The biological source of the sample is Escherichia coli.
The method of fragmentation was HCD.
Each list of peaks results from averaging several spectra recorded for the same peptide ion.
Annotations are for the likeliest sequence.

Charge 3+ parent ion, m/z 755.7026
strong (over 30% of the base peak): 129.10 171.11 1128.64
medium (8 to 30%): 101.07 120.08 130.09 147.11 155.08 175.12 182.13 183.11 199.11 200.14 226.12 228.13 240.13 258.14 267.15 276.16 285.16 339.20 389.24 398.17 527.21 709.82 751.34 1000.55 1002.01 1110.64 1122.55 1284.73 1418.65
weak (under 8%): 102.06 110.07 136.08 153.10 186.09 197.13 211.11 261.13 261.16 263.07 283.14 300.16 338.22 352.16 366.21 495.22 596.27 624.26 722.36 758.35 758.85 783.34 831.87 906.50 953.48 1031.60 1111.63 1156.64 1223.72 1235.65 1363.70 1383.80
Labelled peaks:
147.11	y1
276.16	y2
389.24	y3
199.11	b2
596.27	b7
129.10	y1-H2O
130.09	y1-NH3
258.14	y2-H2O
1122.55	y10-CH4SO
1235.65	y11-CH4SO
1363.70	y12-CH4SO
171.11	a2
186.09	int. GAG
226.12	int. PGA
283.14	int. PGAG
300.16	int. AID
398.17	int. PGAGD
495.22	int. PPGAGD
527.21	int. PGAGDE
101.07	imm Q
102.06	imm E
First choice: TPPGAGDEIQLTDAIDM[+15.9949]LIEK with a sodium ion in place of a proton (+21.982 Da); the site is not settled
Assignment confidence: probable, 90%